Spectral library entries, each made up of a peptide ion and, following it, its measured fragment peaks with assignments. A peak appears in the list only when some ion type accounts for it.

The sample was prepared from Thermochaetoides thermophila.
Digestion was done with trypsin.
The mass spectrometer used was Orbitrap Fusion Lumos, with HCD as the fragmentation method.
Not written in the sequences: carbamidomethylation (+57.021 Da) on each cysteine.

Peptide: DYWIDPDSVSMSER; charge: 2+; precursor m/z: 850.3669
* 213.087 -> 1 <DP internal>
* 251.103 -> 13 <a2+>
* 272.176 -> 9 <WI-CO internal>
* 279.098 -> 9 <b2+>
* 300.171 -> 2 <WI internal>
* 348.119 -> 1 <MSE internal>
* 350.150 -> 2 <YW internal>
* 391.194 -> 3 <y3+>
* 415.198 -> 7 <WID internal>
* 437.182 -> 1 <a3+>
* 447.166 -> 2 <b3-H2O+>
* 465.177 -> 19 <b3+>
* 504.226 -> 2 <y9++>
* 522.234 -> 2 <y4+>
* 578.261 -> 2 <b4+>
* 609.266 -> 7 <y5+>
* 708.335 -> 2 <y6+>
* 795.366 -> 17 <y7+>
* 910.392 -> 4 <y8+>
* 989.435 -> 3 <y9-H2O+>
* 990.421 -> 2 <y9-NH3+>
* 1007.445 -> 100 <y9+>
* 1104.460 -> 2 <y10-H2O+>
* 1105.447 -> 1 <y10-NH3+>
* 1122.472 -> 50 <y10+>
* 1235.555 -> 23 <y11+>
* 1421.634 -> 3 <y12+>
Match probability: 99%

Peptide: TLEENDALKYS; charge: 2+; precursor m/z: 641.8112
* 187.144 -> 100 <a2+>
* 215.139 -> 33 <b2+>
* 230.077 -> 2 <ND internal>
* 231.097 -> 2 <EE-CO internal>
* 241.082 -> 3 <EE-H2O internal>
* 242.186 -> 4 <LK internal>
* 243.134 -> 3 <LE internal>
* 259.092 -> 4 <EE internal>
* 269.113 -> 14 <y2+>
* 292.165 -> 2 <KY internal>
* 301.115 -> 6 <NDA internal>
* 313.223 -> 2 <ALK internal>
* 341.109 -> 2 <END-H2O internal>
* 344.181 -> 5 <b3+>
* 359.120 -> 2 <END internal>
* 397.209 -> 20 <y3+>
* 414.199 -> 4 <NDAL internal>
* 430.157 -> 3 <ENDA internal>
* 473.223 -> 2 <b4+>
* 476.286 -> 2 <ALKY internal>
* 488.162 -> 2 <EEND internal>
* 510.292 -> 5 <y4+>
* 581.330 -> 4 <y5+>
* 632.808 -> 2 <precursor-H2O++>
* 685.268 -> 2 <b6-NH3+>
* 696.356 -> 3 <y6+>
* 702.294 -> 2 <b6+>
* 755.321 -> 3 <b7-H2O+>
* 756.305 -> 3 <b7-NH3+>
* 773.330 -> 3 <b7+>
* 810.399 -> 8 <y7+>
* 868.404 -> 3 <b8-H2O+>
* 869.391 -> 2 <b8-NH3+>
* 886.414 -> 3 <b8+>
* 921.432 -> 3 <y8-H2O+>
* 939.441 -> 11 <y8+>
* 1050.474 -> 7 <y9-H2O+>
* 1051.465 -> 2 <y9-NH3+>
* 1068.483 -> 34 <y9+>
Match probability: 99%